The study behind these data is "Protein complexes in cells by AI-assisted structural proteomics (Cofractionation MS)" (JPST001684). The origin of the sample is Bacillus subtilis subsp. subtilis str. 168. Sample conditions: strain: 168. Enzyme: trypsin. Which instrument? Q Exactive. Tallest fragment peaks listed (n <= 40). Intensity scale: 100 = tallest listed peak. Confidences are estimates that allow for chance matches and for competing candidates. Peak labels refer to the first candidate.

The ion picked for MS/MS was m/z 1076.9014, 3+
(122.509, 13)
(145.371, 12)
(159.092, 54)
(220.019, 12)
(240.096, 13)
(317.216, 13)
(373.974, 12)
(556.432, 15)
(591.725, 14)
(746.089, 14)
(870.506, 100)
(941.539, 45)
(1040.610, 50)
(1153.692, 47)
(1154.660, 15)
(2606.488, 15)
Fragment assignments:
y_3+ 317.216
y_9+ 870.506
y_10+ 941.539
y_11+ 1040.610
y_12+ 1153.692
b_2-H2O+ 240.096
immonium W 159.092
Best hit: EQNPSVISHIDAADWADLIIVAPATANVIGK
Certainty: 60%
Measured neutral mass: 3227.682 Da